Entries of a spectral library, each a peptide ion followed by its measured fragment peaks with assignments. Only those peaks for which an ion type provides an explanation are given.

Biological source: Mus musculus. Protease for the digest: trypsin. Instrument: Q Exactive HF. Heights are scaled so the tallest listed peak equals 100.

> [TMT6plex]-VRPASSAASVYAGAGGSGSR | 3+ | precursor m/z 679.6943
```text
m/z 136.076 I 100.0 = imm Y
m/z 528.803 I 93.2 = b9++
m/z 648.305 I 92.3 = y8
m/z 719.342 I 75.5 = y9
m/z 882.406 I 64.3 = y10
m/z 519.798 I 59.5 = b9-H2O++
m/z 485.287 I 58.2 = b8++
m/z 230.170 I 56.4 = intact tag
m/z 1127.672 I 42.8 = a10
m/z 1056.599 I 36.6 = b9
m/z 449.768 I 35.5 = b7++
m/z 520.247 I 33.9 = y6
m/z 175.119 I 32.2 = y1
m/z 1028.603 I 29.3 = a9
m/z 578.337 I 25.5 = b10++
m/z 1038.589 I 25.0 = b9-H2O
m/z 569.332 I 19.2 = b10-H2O++
m/z 207.113 I 19.0 = YA-CO internal
m/z 158.092 I 16.4 = y1-NH3
m/z 941.571 I 14.6 = a8
m/z 591.284 I 14.4 = y7
m/z 969.567 I 13.8 = b8
m/z 468.313 I 13.2 = b2-NH3
m/z 414.250 I 12.6 = b6++
m/z 870.536 I 12.6 = a7
m/z 898.529 I 12.3 = b7
m/z 1155.670 I 12.1 = b10
m/z 235.107 I 11.7 = YA internal
m/z 503.221 I 11.3 = y6-NH3
m/z 245.124 I 10.8 = y2-NH3
m/z 292.129 I 10.7 = YAG internal
m/z 302.145 I 10.0 = y3-NH3
m/z 659.869 I 9.9 = b11++
m/z 810.467 I 9.7 = b6-NH3
m/z 1068.505 I 9.7 = y12
m/z 881.503 I 9.5 = b7-NH3
m/z 485.339 I 9.3 = b2
m/z 463.225 I 9.2 = y5
m/z 631.280 I 8.8 = y8-NH3
m/z 981.473 I 8.4 = y11
m/z 630.294 I 7.9 = y8-H2O
m/z 636.402 I 7.6 = b4-NH3
m/z 319.172 I 7.3 = y3
m/z 952.540 I 6.8 = b8-NH3
m/z 723.433 I 6.6 = b5-NH3
```
How sure: 99%

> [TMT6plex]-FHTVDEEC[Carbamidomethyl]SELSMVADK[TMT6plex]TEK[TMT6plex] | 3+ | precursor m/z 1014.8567
```text
m/z 230.170 I 100.0 = intact tag
m/z 377.239 I 25.7 = b1
m/z 376.276 I 21.3 = y1
m/z 482.315 I 19.7 = y4++
m/z 514.298 I 19.4 = b2
m/z 829.442 I 17.6 = b5
m/z 349.244 I 15.5 = a1
m/z 615.345 I 11.9 = b3
m/z 606.366 I 9.6 = y3
m/z 963.624 I 9.1 = y4
m/z 1149.687 I 8.6 = y6
m/z 505.319 I 8.5 = y2
m/z 486.302 I 6.9 = a2
m/z 597.334 I 6.7 = b3-H2O
m/z 575.348 I 3.9 = y6++
m/z 958.486 I 3.6 = b6
m/z 415.224 I 3.4 = b5++
m/z 587.350 I 2.9 = a3
m/z 696.401 I 2.8 = b4-H2O
m/z 544.266 I 2.7 = b7++
m/z 1379.797 I 2.6 = y8
m/z 658.793 I 2.6 = b9-H2O++
m/z 479.744 I 2.5 = b6++
m/z 133.043 I 2.4 = imm C(cam)
m/z 714.415 I 2.3 = b4
m/z 453.209 I 2.3 = HTVD internal
```
How sure: 90%